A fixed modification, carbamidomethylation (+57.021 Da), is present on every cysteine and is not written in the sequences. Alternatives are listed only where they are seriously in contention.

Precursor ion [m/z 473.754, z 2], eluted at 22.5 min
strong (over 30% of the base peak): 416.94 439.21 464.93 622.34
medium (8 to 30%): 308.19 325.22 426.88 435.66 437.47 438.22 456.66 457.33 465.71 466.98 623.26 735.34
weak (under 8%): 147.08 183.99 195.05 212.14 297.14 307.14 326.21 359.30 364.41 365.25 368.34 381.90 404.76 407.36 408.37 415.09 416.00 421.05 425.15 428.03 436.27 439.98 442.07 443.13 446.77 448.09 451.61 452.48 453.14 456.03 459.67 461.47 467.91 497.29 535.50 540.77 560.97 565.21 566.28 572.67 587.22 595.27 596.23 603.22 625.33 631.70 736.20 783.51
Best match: NPIGTGPYK (99%)
Chemical formula: C43H67N11O13
Share of listed intensity explained: 50%
Cleavages seen: 4 of 8
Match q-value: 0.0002
Stretches of unproven order: G4-G6, P7-K9
Peak assignments:
ion	m/z
b2-NH3+	195.05
b2+	212.14
b3-H2O+	307.14
b3-NH3+	308.19
b3+	325.22
y7++	368.34
y3+	407.36
y8++	416.94
precursor-H2O++	464.93
y6+	622.34
y6+ iso1	623.26
y7+	735.34
y7+ iso1	736.20

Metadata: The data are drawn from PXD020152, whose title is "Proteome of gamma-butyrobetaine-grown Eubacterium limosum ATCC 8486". This sample is of Eubacterium limosum origin. Recorded for this sample: strain: ATCC 8486; genome: CP019962.1; material: cells; treatment: gamma-butyrobetaine as growth substrate; dose: 50 mM; medium: defined anaerobic low salt medium. The digestion used trypsin. These spectra were measured on Orbitrap Fusion. Fragment tolerance: 0.5 m/z.